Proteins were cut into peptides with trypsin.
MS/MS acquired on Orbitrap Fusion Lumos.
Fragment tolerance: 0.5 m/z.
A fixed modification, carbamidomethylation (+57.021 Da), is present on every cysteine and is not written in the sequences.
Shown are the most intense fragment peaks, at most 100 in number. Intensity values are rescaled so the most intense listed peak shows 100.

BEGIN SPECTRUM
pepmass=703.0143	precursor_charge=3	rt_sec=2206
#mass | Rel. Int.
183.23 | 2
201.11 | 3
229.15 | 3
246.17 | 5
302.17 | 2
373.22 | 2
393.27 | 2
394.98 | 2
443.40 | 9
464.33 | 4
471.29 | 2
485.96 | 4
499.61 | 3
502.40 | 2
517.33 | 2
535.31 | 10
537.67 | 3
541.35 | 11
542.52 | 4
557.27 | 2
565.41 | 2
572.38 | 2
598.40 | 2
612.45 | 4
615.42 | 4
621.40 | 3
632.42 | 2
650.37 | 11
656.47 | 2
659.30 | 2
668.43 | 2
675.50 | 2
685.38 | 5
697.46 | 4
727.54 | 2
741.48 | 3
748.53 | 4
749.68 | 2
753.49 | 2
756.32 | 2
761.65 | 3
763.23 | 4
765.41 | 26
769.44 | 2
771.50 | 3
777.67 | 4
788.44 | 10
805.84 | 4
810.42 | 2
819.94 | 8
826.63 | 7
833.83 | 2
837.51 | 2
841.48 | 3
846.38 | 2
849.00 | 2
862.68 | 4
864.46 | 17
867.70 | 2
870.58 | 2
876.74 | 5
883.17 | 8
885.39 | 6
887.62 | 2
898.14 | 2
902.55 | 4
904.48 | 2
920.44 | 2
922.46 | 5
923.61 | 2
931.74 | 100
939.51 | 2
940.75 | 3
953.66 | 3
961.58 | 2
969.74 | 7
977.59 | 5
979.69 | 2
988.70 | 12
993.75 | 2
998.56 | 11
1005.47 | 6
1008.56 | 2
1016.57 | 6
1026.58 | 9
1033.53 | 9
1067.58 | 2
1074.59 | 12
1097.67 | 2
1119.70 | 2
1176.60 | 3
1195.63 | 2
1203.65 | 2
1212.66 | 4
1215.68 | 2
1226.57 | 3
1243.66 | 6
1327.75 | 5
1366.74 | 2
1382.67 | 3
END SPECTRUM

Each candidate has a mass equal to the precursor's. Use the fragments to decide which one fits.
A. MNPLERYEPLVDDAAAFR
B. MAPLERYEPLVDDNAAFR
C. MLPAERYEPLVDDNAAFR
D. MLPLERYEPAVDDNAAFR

Answer: A, MNPLERYEPLVDDAAAFR. Matched b and y ion counts: 23 for A, 7 for B, 8 for C and 9 for D.

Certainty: very high, 99%
Peak labels: {"393.27": "y3", "464.33": "y4", "535.31": "y5", "650.37": "y6", "765.41": "y7", "864.46": "y8", "977.59": "y9", "1074.59": "y10", "1203.65": "y11", "1366.74": "y12", "826.63": "y14^2", "883.17": "y15^2", "931.74": "y16^2", "988.70": "y17^2", "246.17": "b2", "741.48": "b6", "904.48": "b7", "1033.53": "b8", "1243.66": "b10", "229.15": "b2-NH3"}